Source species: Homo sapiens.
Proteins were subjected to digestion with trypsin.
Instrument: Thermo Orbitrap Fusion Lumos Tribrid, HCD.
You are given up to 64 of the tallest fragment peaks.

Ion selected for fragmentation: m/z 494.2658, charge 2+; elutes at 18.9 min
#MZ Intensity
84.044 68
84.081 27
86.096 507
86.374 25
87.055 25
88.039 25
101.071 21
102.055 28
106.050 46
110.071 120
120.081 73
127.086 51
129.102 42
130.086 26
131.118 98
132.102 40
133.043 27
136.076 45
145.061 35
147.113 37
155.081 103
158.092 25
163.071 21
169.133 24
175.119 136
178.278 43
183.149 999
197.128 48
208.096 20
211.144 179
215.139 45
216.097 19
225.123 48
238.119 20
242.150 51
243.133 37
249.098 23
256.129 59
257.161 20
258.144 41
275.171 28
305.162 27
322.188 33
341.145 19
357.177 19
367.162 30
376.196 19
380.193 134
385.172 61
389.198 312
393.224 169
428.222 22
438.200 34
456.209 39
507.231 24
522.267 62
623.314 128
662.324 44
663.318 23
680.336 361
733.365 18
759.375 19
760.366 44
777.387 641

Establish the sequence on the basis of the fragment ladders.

The precursor ion at m/z 494.2658 carries charge 2+, so its neutral mass is 986.517 Da.

y ladder, starting at 19.018 for water plus a proton, read from the C-terminus:
y1 175.119: +156.101 = R
y2 322.188: +147.069 = F
y3 393.224: +71.036 = A
y4 522.267: +129.043 = E
y5 623.314: +101.047 = T
y6 680.336: +57.022 = G
y7 777.387: +97.051 = P
Beyond the last y ion, up to the whole peptide (MH+): 210.14 = maybe L/I + P; order not shown

So far the sequence reads [210.14]PGTEAFR, with masses in place of the unread parts.

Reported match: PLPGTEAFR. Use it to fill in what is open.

PL weighs 210.137, for the gap of 210.14.
The whole peptide comes to 986.519 Da, against 986.517 measured.

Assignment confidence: confident
Assigned peaks:
ion	m/z
immonium E-H2O	84.044
immonium L/I	86.096
immonium E	102.055
immonium F	120.081
internal-PG-CO	127.086
internal-PG	155.081
y1-NH3	158.092
y1	175.119
a2	183.149
b2	211.144
internal-PGT-H2O	238.119
internal-PGT	256.129
y2-NH3	305.162
y2	322.188
y3-NH3	376.196
y7-H2O²⁺	380.193
internal-PGTE	385.172
y7²⁺	389.198
y3	393.224
internal-PGTEA	456.209
y4	522.267
y5	623.314
y6-H2O	662.324
y6	680.336
y7-H2O	759.375
y7-NH3	760.366
y7	777.387